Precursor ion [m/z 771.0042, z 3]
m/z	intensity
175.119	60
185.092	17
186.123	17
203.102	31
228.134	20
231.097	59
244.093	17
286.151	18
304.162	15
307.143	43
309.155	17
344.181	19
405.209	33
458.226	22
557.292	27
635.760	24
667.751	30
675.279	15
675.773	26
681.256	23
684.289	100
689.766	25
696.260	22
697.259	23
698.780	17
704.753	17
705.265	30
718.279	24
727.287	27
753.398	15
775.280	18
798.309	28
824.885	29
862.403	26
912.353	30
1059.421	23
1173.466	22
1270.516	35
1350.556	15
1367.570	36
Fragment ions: y2 +C[Carbamidomethyl]K (307.143); y5 +C[Carbamidomethyl]TE (697.259); y6 +T (798.309); y7 +N (912.353); y8 +F (1059.421); y9 +N (1173.466); y10 +P (1270.516); y10++ (635.760); y11 +P (1367.570); y11++ (684.289); b2 +TE (231.097); b3 +L (344.181); b4 +N (458.226); b5 +V (557.292); y11-H2O++ (675.279); y11-NH3++ (675.773); a2 (203.102); internal LN (228.134); internal QD (244.093); internal PPN (309.155)
Candidate: TELNVGSQDPPNFNTC[Carbamidomethyl]TEC[Carbamidomethyl]K [0.99]
Calculated monoisotopic mass: 2309.9893 Da
Error: +0.7 ppm
Matched intensity: 56%
Backbone bonds with an ion: 12 of 19
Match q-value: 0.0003
Precursor neutral mass: 2309.991 Da
Stretches of unproven order: T1-E2, G6-D9, C16-E18, C19-K20

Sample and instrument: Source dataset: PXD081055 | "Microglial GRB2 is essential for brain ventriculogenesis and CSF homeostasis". Material from Mus musculus was analysed. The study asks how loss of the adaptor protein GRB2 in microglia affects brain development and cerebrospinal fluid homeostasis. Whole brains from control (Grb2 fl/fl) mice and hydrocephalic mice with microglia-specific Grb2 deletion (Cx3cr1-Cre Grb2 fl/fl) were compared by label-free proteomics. Recorded for this sample: material: whole brain; genotype: wild type (Grb2 fl/fl control). The peptides result from digestion with trypsin. Instrument = Q Exactive Plus; fragmentation = HCD.